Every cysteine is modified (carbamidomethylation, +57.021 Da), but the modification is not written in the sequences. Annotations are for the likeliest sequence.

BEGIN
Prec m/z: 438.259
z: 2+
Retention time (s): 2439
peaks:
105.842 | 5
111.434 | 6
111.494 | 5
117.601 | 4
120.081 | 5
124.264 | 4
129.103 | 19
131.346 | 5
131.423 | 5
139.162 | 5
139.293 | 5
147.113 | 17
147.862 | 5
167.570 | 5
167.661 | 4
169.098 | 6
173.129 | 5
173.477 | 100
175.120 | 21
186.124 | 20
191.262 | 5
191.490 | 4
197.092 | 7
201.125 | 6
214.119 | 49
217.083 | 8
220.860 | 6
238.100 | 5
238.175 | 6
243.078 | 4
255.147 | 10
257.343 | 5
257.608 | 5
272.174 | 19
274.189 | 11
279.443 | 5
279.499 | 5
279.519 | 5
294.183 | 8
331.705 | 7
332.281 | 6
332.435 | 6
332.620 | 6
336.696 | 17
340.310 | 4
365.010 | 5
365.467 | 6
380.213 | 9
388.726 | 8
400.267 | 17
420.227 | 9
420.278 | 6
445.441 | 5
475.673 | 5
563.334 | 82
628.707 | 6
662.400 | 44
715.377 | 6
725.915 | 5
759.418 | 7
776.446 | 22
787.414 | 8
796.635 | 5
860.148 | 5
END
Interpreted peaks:
175.12 y1
272.17 y2
400.27 y3
563.33 y4
662.40 y5
331.71 y5 2+
776.45 y6
388.73 y6 2+
214.12 b2
255.15 y2-NH3
759.42 y6-NH3
380.21 y6-NH3 2+
197.09 b2-NH3
186.12 a2
Candidate: VNVYKPR
Confidence: near certain
PTMs: none | Elemental formula: C40H66N12O10 | Theoretical neutral mass: 874.5025 Da | Intensity explained: 44% | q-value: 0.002 | Protein match: Adenylyl-sulphate reductase, alpha subunit (aprA, Q72DT2) | Protein's organism: Nitratidesulfovibrio vulgaris | Measured neutral mass: 874.503 Da | Residues the ladder does not order: none

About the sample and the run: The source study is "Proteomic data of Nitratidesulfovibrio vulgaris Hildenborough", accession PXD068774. The sample was prepared from Nitratidesulfovibrio vulgaris str. Hildenborough. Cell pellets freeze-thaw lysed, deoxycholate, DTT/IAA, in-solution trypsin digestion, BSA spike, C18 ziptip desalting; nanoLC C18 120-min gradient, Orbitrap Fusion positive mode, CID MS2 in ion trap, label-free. Digestion was done with trypsin. For these measurements the instrument was Orbitrap Fusion and fragmentation was done by HCD.